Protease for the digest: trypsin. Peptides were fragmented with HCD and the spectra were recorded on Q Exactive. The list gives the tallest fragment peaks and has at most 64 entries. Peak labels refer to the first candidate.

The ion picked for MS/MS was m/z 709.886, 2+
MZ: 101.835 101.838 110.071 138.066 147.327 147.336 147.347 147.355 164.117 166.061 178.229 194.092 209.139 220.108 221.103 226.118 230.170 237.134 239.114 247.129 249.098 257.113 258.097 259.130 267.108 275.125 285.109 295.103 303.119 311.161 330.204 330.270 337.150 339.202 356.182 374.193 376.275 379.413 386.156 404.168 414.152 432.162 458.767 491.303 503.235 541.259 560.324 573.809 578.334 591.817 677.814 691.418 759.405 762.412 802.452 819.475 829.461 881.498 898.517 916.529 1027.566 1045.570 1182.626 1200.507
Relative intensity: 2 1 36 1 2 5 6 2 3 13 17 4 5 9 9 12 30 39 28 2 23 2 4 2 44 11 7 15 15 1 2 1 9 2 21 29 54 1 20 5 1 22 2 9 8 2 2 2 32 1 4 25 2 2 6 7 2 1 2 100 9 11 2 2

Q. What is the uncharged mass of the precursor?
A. The m/z less the proton mass (1.00728), all multiplied by 2, is 1417.757 Da.

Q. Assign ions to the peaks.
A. 376.275: y1, 491.303: y2, 578.334: y3, 691.418: y4, 819.475: y5, 916.529: y6, 458.767: y6++, 1045.570: y7, 1182.626: y8, 591.817: y8++, 237.134: b2, 374.193: b3, 503.235: b4, 560.324: y3-H2O, 802.452: y5-NH3, 898.517: y6-H2O, 1027.566: y7-H2O, 356.182: b3-H2O, 209.139: a2, 226.118: int. PQ, 239.114: int. HE-CO, 247.129: int. HH-CO, 249.098: int. HE-H2O, 267.108: int. HE, 275.125: int. HH, 339.202: int. PQL, 386.156: int. HHE-H2O, 404.168: int. HHE, 541.259: int. PQLSD, 110.071: immonium H, 230.170: tag ion

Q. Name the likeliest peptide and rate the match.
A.
* VHHEPQLSDK[TMT6plex] (99%)

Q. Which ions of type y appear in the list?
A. y1, y2, y3, y4, y5, y6, y7 and y8.

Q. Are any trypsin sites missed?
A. None were missed.

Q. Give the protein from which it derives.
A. Calumenin (Calu, O35783), residues 28 to 37.